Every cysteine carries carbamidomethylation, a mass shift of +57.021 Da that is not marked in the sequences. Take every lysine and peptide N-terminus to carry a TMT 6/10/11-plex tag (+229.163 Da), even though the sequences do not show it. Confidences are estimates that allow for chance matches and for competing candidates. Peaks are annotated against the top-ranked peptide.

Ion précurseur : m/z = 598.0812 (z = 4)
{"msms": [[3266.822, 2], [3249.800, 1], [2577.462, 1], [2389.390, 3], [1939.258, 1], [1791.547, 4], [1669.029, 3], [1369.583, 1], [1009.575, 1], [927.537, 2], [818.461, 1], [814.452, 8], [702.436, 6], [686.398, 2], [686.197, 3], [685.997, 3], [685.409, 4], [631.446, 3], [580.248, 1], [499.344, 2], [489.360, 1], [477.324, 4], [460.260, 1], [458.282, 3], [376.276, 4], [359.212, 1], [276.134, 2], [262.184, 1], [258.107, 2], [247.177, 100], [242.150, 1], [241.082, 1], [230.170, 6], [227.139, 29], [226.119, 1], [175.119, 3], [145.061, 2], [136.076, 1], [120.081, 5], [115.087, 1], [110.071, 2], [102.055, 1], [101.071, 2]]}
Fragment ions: 376.276 (y1), 477.324 (y2), 702.436 (y4), 359.212 (b1), 458.282 (b2), 685.409 (b4), 814.452 (b5), 927.537 (b6), 101.071 (immonium Q), 102.055 (immonium E), 120.081 (immonium F), 230.170 (intact tag)
Call: EVVQEILQFQEDPQTK
ID confidence: 99%
Other contenders: none found
Precursor mass error: +0.6 ppm; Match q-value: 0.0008; Protein match: Periplakin (PPL, O60437); Residues: 1290-1305; Taxon: Homo sapiens; Precursor neutral mass: 2388.296 Da; Stretches of unproven order: V3-Q4, L7-D12, P13-Q14

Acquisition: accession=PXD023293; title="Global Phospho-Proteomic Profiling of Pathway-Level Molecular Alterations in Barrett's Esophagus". Sampled organism(s): Homo sapiens. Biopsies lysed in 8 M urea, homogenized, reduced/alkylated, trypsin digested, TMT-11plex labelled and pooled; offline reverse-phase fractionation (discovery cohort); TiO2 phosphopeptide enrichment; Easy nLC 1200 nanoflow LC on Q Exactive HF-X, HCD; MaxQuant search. Recorded for this sample: material: esophageal biopsy; multiplexed: Barrett's esophagus, paired adjacent normal and non-Barrett's control biopsies. Enzymatic digestion was performed using trypsin. Instrument for these spectra: Q Exactive HF-X. Processing: isotope clusters collapsed and converted to charge 1; other peaks left as measured.